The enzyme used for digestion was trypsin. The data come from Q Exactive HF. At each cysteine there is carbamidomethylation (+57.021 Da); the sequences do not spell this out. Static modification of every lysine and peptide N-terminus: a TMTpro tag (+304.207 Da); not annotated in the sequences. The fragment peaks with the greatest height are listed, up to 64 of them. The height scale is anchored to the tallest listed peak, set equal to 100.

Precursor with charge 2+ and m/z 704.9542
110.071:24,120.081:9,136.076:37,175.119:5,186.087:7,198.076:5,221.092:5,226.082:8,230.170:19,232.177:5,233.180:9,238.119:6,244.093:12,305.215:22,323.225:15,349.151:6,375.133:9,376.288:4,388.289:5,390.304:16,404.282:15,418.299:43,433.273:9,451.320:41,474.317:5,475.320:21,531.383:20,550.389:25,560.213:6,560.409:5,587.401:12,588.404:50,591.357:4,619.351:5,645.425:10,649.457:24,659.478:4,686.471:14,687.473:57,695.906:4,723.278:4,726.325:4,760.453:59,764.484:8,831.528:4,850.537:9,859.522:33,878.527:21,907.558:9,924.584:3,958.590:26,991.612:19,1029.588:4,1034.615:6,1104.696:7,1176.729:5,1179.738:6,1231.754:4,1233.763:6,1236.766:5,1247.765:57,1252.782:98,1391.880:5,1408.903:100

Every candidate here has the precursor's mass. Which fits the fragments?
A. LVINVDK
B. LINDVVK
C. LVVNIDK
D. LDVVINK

The answer is B, LINDVVK.

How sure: 0.99
Matched peaks:
mz,ion
305.215,tag ion
390.304,a1
418.299,b1
451.320,y1
531.383,b2
550.389,y2
645.425,b3
649.457,y3
760.453,b4
764.484,y4
831.528,a5
859.522,b5
878.527,y5
958.590,b6
991.612,y6
1408.903,prec